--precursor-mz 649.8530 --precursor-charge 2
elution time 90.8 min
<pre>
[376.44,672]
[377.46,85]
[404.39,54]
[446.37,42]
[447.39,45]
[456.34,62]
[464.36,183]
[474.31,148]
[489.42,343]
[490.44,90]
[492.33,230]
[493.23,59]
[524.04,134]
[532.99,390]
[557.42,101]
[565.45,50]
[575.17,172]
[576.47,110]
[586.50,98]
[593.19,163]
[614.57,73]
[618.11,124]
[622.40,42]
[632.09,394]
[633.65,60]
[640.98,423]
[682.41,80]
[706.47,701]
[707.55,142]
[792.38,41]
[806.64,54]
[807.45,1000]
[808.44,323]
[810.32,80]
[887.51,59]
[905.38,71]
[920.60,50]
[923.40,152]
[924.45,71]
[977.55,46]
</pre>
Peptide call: FSSGITGC(+57.02)IK(+229.16) (confidence 99%)
PTMs: carbamidomethylation on C8 and a TMT 6/10/11-plex tag on K10; Precursor mass error: +0.9 ppm; Intensity explained: 78%; Bond coverage: 8 of 9; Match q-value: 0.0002; From protein: Basement membrane-specific heparan sulfate proteoglycan core protein (Hspg2, Q05793); Residues: 3664-3673; Taxon: Mus musculus; Observed mass: 1297.691 Da
Annotated peaks:
- y1, 376.44
- y1 isotope, 377.46
- y5^2+, 404.39
- b5-H2O, 474.31
- y2, 489.42
- y2 isotope, 490.44
- b5, 492.33
- b5 isotope, 493.23
- y8-H2O^2+, 524.04
- y8^2+, 532.99
- y9^2+, 576.47
- b6, 593.19
- a7, 622.40
- parent-H2O^2+, 640.98
- y4, 706.47
- y4 isotope, 707.55
- b8-H2O, 792.38
- y5, 807.45
- y5 isotope, 808.44
- b8, 810.32
- b9-H2O, 905.38
- y6, 920.60
- b9, 923.40
- b9 isotope, 924.45
- y7, 977.55

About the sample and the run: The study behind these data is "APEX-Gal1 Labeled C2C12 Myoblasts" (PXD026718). The sample is from Mus musculus. The sample: strain: C2C12; material: myoblast cells; treatment: APEX-galectin-1 proximity labeling; extract: streptavidin enrichment of biotinylated proteins. Proteins were subjected to digestion with trypsin. Instrument and fragmentation method: Orbitrap Fusion, CID. Fragment m/z values are accurate only to about 0.5.